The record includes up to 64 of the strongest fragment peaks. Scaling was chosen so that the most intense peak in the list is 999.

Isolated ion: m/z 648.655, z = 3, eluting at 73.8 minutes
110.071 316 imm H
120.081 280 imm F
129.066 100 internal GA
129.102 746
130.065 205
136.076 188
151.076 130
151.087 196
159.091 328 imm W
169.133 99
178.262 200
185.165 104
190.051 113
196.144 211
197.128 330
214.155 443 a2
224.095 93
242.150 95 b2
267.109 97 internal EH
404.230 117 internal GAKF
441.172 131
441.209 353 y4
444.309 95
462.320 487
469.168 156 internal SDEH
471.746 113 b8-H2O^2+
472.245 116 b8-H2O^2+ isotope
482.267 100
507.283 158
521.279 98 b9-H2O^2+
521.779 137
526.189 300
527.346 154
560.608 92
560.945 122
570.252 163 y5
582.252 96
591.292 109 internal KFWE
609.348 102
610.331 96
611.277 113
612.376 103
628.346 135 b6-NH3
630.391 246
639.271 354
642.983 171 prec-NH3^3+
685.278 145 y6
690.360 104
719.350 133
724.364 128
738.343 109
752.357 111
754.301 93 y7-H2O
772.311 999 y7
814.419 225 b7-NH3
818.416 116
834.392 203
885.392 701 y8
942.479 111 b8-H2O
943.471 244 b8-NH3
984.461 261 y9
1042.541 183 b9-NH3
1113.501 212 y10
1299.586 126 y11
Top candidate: QIGAKFWEVISDEHGID (0.99)
Mods: none
Chemical formula: C88H130N22O28
Bond coverage: 9 of 16
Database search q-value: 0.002
Observed mass: 1942.943 Da
Residues the ladder does not order: Q1-I2, G3-F6, H14-D17

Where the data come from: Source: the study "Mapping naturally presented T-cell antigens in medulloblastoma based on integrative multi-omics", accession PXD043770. Species sampled: Homo sapiens. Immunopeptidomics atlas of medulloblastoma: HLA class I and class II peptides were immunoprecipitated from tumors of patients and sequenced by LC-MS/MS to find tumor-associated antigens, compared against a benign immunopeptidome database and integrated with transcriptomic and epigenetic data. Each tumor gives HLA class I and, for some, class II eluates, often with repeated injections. Conditions of this sample: material: brain tumor tissue; clinical group: medulloblastoma; extract: HLA class II immunoprecipitation (Tü39 and L243). A protease was not used on the sample before the peptides were measured. Acquisition details: instrument Orbitrap Fusion Lumos, fragmentation HCD.